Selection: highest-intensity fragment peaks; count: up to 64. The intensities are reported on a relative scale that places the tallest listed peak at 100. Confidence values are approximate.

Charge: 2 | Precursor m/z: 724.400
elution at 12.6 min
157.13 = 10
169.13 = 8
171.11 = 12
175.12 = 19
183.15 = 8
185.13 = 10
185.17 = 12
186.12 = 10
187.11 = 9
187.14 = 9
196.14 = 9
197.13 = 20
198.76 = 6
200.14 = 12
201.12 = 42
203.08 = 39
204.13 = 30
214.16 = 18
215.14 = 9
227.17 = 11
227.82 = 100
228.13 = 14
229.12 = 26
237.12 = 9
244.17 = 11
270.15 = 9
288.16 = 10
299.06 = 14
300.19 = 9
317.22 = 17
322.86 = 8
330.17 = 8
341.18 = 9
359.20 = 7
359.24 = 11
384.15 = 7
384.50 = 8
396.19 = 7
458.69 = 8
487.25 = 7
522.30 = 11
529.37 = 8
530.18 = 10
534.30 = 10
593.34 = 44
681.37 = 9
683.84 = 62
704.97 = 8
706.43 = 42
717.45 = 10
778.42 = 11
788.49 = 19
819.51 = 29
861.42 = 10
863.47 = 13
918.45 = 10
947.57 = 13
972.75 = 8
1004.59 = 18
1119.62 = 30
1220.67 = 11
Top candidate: DLTNGQLIAYIAR [very strong]
Modified residues: none; Formula: C64H106N18O20; Intensity explained: 27%; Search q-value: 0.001
Fragment assignments:
157.13 = 10 "?"
169.13 = 8 "?"
171.11 = 12 "?"
175.12 = 19 "y1"
183.15 = 8 "?"
185.13 = 10 "?"
185.17 = 12 "?"
186.12 = 10 "?"
187.11 = 9 "?"
187.14 = 9 "?"
196.14 = 9 "?"
197.13 = 20 "?"
198.76 = 6 "?"
200.14 = 12 "?"
201.12 = 42 "a2"
203.08 = 39 "?"
204.13 = 30 "?"
214.16 = 18 "?"
215.14 = 9 "?"
227.17 = 11 "?"
227.82 = 100 "?"
228.13 = 14 "?"
229.12 = 26 "b2"
237.12 = 9 "?"
244.17 = 11 "?"
270.15 = 9 "?"
288.16 = 10 "?"
299.06 = 14 "?"
300.19 = 9 "?"
317.22 = 17 "?"
322.86 = 8 "?"
330.17 = 8 "b3"
341.18 = 9 "?"
359.20 = 7 "?"
359.24 = 11 "y3"
384.15 = 7 "?"
384.50 = 8 "?"
396.19 = 7 "?"
458.69 = 8 "?"
487.25 = 7 "?"
522.30 = 11 "y4"
529.37 = 8 "?"
530.18 = 10 "?"
534.30 = 10 "?"
593.34 = 44 "y5"
681.37 = 9 "?"
683.84 = 62 "?"
704.97 = 8 "?"
706.43 = 42 "y6"
717.45 = 10 "?"
778.42 = 11 "?"
788.49 = 19 "?"
819.51 = 29 "y7"
861.42 = 10 "?"
863.47 = 13 "?"
918.45 = 10 "?"
947.57 = 13 "y8"
972.75 = 8 "?"
1004.59 = 18 "y9"
1119.62 = 30 "?"
1220.67 = 11 "?"

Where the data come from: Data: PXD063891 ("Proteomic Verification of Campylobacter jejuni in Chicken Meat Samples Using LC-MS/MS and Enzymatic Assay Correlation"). The sample was taken from Campylobacter jejuni. Sample conditions: material: bacterial colonies isolated from retail chicken meat; medium: selective agar, microaerobic, 37 °C; extract: whole-cell lysate, in-gel trypsin digest. Digestion protease: trypsin. Instrument of acquisition: Orbitrap Exploris 240.